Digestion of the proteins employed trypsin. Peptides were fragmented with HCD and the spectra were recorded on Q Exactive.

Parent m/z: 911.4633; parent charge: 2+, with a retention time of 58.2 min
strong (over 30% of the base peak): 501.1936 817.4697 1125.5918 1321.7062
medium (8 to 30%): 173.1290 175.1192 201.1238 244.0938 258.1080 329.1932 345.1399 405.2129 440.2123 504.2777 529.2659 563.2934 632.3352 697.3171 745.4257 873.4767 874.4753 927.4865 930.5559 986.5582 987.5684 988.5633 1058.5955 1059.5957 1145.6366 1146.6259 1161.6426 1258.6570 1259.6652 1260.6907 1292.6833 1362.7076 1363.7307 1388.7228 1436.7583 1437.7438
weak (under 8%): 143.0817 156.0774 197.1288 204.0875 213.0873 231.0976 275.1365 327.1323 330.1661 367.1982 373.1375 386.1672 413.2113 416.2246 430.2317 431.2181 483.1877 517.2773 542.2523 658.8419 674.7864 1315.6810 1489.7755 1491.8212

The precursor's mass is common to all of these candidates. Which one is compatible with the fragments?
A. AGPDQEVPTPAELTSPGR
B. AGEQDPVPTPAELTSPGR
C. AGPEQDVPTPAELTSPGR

B, which is AGEQDPVPTPAELTSPGR.

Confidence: 99%
Assigned peaks: y(1) (175.1192), b(3) (258.1080), y(3) (329.1932), int PTPA (367.1982), int EQD (373.1375), b(4) (386.1672), y(4) (416.2246), int QDPV (440.2123), b(5)-H2O (483.1877), b(5) (501.1936), y(5) (517.2773), y(11) 2+ (563.2934), b(7) (697.3171), y(9) (927.4865), y(11) (1125.5918), y(13) (1321.7062)